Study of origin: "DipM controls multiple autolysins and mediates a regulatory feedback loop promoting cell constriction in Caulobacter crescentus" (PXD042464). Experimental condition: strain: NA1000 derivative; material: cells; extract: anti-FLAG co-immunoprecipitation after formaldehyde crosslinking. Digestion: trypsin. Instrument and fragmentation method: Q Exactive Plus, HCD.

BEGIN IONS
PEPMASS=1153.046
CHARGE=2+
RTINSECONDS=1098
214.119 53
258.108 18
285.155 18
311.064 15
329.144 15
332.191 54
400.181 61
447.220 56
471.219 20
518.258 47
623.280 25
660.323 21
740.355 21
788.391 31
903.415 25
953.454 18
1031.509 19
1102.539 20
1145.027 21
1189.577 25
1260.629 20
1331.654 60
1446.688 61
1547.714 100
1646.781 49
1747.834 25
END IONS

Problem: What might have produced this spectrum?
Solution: AAAADASTVTDAASAKDQAAADANK
How sure: 0.99

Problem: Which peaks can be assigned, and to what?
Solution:
214.119 → b3
258.108 → internal-AAD
285.155 → b4
329.144 → internal-AAAD
332.191 → y3
400.181 → b5
447.220 → y4
471.219 → b6
518.258 → y5
660.323 → y7
740.355 → b9-H2O
788.391 → y8
903.415 → y9
953.454 → y20(2+)
1031.509 → y10
1102.539 → y11
1189.577 → y12
1260.629 → y13
1331.654 → y14
1446.688 → y15
1547.714 → y16
1646.781 → y17
1747.834 → y18

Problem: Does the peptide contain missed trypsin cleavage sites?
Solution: Yes; the enzyme missed 1, after K16.

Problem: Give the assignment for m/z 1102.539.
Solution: The peak at m/z 1102.539 is the ion y11, which here means the last 11 residues (AKDQAAADANK), charge 1+.

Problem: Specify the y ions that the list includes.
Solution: y3, y4, y5, y7, y8, y9, y10, y11, y12, y13, y14, y15, y16, y17, y18 and y20.